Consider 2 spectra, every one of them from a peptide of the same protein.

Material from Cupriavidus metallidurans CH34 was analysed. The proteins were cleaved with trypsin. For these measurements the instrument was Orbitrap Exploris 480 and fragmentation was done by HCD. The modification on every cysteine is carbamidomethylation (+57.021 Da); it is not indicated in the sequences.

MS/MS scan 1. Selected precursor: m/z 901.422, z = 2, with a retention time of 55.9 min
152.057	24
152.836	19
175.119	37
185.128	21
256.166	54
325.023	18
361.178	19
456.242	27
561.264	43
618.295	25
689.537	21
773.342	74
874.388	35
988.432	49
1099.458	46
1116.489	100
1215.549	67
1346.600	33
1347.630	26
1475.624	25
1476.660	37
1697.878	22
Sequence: LAAAEMVQNTPDAEGER (prob. 99%)
Explained peaks:
175.119 → y1
185.128 → b2
256.166 → b3
456.242 → b5
561.264 → y5
773.342 → y7
874.388 → y8
988.432 → y9
1099.458 → y10-NH3
1116.489 → y10
1215.549 → y11
1346.600 → y12

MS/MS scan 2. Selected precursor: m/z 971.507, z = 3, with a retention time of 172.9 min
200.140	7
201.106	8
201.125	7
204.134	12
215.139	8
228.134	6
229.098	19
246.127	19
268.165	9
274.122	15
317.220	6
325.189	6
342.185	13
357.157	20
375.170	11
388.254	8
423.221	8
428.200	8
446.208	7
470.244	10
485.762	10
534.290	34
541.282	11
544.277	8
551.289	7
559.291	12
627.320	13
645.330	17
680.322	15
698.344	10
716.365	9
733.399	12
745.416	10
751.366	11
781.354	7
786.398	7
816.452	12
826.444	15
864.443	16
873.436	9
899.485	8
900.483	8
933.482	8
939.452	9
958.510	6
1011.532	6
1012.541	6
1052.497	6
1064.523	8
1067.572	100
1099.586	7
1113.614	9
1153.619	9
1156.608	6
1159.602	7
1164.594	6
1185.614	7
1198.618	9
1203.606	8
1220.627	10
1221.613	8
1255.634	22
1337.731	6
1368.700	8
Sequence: CLTIAPGLFETPMLLGMPPEVQEALGK (prob. 99%)
Explained peaks:
200.140 → internal VQ-CO
201.106 → internal PM-CO
204.134 → y2
215.139 → internal LT
228.134 → internal VQ
229.098 → internal PM
246.127 → a2
268.165 → internal PGL
274.122 → b2
317.220 → y3
342.185 → internal PML
357.157 → b3-H2O
375.170 → b3
388.254 → y4
423.221 → internal PPEV
470.244 → b4-H2O
485.762 → y9^2
534.290 → y10^2
541.282 → b5-H2O
544.277 → internal PGLFE
559.291 → b5
680.322 → internal PPEVQE
826.444 → b8
1067.572 → y10
1198.618 → y11
1203.606 → b11
1255.634 → y12

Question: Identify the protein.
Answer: Short-chain alcohol dehydrogenase/3-hydroxyacyl-CoA dehydrogenase (Rmet_0531, Q1LR09).

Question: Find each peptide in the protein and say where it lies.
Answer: LAAAEMVQNTPDAEGER (121-137), CLTIAPGLFETPMLLGMPPEVQEALGK (183-209).

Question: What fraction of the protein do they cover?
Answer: Residue count: 44 covered of 252 total (17%).